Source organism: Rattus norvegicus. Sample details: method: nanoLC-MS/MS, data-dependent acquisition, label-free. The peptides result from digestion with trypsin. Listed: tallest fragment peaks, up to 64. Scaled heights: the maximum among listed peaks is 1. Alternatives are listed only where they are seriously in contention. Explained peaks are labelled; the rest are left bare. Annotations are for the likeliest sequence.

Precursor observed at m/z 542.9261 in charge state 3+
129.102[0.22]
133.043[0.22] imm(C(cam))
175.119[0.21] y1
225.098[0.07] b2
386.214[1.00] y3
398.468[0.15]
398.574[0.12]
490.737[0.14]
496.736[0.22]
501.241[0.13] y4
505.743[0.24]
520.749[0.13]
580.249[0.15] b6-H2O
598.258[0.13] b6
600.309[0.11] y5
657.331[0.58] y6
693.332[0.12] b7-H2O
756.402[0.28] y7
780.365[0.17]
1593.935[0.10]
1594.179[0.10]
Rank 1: SHTQGSLC(cam)VGVDPNR
Chance of being right: 0.99
Modifications: carbamidomethylation on C8
Formula: C65H107N23O24S
Calculated monoisotopic mass: 1625.7580 Da
Matched intensity: 65%
Bonds covered: 8 of 14
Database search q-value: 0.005
Measured neutral mass: 1625.756 Da